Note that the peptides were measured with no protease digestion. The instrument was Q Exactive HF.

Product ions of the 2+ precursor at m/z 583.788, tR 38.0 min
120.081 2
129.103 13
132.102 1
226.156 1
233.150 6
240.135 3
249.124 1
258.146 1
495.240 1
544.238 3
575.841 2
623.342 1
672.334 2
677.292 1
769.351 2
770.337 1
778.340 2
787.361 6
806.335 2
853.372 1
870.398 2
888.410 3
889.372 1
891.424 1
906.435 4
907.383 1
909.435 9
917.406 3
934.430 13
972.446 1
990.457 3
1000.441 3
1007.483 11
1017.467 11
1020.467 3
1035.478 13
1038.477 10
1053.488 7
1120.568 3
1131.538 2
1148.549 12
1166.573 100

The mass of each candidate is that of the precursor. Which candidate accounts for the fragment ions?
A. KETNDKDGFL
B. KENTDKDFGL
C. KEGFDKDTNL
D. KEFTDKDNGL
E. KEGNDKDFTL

Answer: E
b and y ions with a match: 6 for A, 5 for B, 5 for C, 5 for D and 11 for E.

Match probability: 99%
Peak annotations:
* 120.081 = immonium F
* 132.102 = y1
* 233.150 = y2
* 240.135 = b2-H2O
* 258.146 = b2
* 544.238 = b5
* 623.342 = y5
* 672.334 = b6
* 769.351 = b7-H2O
* 770.337 = b7-NH3
* 787.361 = b7
* 891.424 = y8-H2O
* 906.435 = a8
* 909.435 = y8
* 917.406 = b8-NH3
* 934.430 = b8
* 1007.483 = a9
* 1017.467 = b9-H2O
* 1020.467 = y9-H2O
* 1035.478 = b9
* 1038.477 = y9
* 1166.573 = precursor